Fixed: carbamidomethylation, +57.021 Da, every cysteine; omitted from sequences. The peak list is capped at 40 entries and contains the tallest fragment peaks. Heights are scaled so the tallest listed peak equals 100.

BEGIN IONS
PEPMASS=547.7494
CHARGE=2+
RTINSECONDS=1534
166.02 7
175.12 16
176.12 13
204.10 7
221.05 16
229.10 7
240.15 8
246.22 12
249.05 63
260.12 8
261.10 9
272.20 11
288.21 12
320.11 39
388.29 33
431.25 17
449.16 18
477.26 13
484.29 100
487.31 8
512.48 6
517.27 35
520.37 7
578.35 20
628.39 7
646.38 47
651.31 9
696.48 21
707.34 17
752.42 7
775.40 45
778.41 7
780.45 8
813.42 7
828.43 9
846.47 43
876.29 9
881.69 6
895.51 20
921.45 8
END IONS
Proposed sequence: [Gln->pyro-Glu]-QHAEEEAAAR
Posterior probability: 99%
Modifications: cyclisation to pyroglutamate on the N-terminus | Theoretical neutral mass: 1093.4789 Da | Share of listed intensity explained: 60% | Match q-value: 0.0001 | Stretches of unproven order: Q1-H2
Explained peaks: {"y1": 175.12, "y2": 246.22, "y4": 388.29, "y5": 517.27, "y6": 646.38, "y7": 775.40, "y8": 846.47, "b2": 249.05, "b3": 320.11, "b4": 449.16, "b5": 578.35, "b6": 707.34, "b7": 778.41, "y2-NH3": 229.10, "y6-H2O": 628.39, "y8-H2O": 828.43, "b4-H2O": 431.25, "a2": 221.05}

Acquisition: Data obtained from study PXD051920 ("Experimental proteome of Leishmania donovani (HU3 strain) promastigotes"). Taxon: Leishmania donovani. Conditions of this sample: strain: HU3; material: promastigote cells; time: mid-logarithmic growth phase; medium: RPMI with 10% fetal bovine serum and hemin. The digesting enzyme was trypsin. Acquisition was done on LTQ Orbitrap Velos. MS2 resolution: low (0.5 m/z tolerance).